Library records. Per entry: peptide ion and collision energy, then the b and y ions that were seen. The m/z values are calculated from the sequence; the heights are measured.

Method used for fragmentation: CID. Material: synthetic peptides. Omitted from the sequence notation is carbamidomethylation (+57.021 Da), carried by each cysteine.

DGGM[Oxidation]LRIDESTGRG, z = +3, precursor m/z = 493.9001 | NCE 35
173.056 [11] b2 / 230.077 [11] b3 / 239.124 [16] y5^2 / 289.162 [21] y3 / 303.646 [5] y6^2 / 323.652 [21] b6^2 / 361.159 [5] y7^2 / 377.113 [26] b4 /
380.195 [21] b7^2 / 390.210 [37] y4 / 417.701 [11] y8^2 / 437.708 [68] b8^2 / 477.242 [100] y5 / 502.229 [16] b9^2 / 545.745 [16] b10^2 / 552.294 [90] y10^2 /
596.269 [16] b11^2 / 606.284 [47] y6 / 624.780 [5] b12^2 / 625.812 [32] y11^2 / 646.298 [21] b6 / 654.322 [63] y12^2 / 682.833 [21] y13^2 / 721.311 [21] y7 /
759.382 [11] b7 / 834.395 [11] y8 / 874.409 [5] b8

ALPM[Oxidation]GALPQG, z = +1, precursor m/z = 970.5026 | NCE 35
414.235 [2] y4 / 486.238 [7] b5 / 557.275 [8] b6 / 670.359 [100] b7 / 767.412 [1] b8 / 786.381 [53] y8 / 895.471 [9] b9

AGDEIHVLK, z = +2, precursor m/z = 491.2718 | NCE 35
147.113 [12] y1 / 244.093 [24] b3 / 260.197 [34] y2 / 305.208 [2] y5^2 / 312.143 [1] b6^2 / 359.265 [39] y3 / 361.677 [2] b7^2 / 369.729 [7] y6^2 /
373.135 [23] b4 / 418.219 [5] b8^2 / 427.243 [88] y7^2 / 455.753 [100] y8^2 / 496.324 [27] y4 / 609.408 [64] y5 / 623.278 [35] b6 / 722.347 [54] b7 /
738.451 [34] y6 / 835.431 [79] b8 / 853.478 [32] y7 / 910.499 [9] y8

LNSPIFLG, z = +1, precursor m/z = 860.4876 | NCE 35
412.219 [2] b4 / 525.303 [13] b5 / 546.329 [36] y5 / 633.361 [26] y6 / 672.372 [29] b6 / 747.404 [7] y7 / 785.456 [100] b7

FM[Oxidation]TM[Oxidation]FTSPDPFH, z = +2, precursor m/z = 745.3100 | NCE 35
295.111 [20] b2 / 303.145 [3] y2 / 396.159 [10] b3 / 400.198 [59] y3 / 400.682 [9] y7^2 / 515.225 [8] y4 / 543.194 [12] b4 / 547.734 [1] y9^2 /
598.258 [15] y10^2 / 612.278 [100] y5 / 671.776 [27] y11^2 / 690.263 [17] b5 / 699.310 [96] y6 / 791.310 [18] b6 / 800.357 [47] y7 / 878.342 [20] b7 /
947.426 [53] y8 / 975.395 [2] b8 / 1090.422 [38] b9 / 1094.461 [21] y9 / 1195.509 [94] y10 / 1334.543 [9] b11

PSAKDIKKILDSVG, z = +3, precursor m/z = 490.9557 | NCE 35
175.108 [6] y2 / 306.671 [12] b6^2 / 370.719 [19] b7^2 / 377.167 [6] y4 / 384.224 [12] b4 / 434.766 [12] b8^2 / 499.251 [69] b5 / 547.850 [25] b10^2 /
605.364 [50] b11^2 / 612.335 [12] b6 / 643.888 [19] y12^2 / 648.880 [100] b12^2 / 687.404 [37] y13^2 / 698.414 [56] b13^2 / 731.430 [25] y7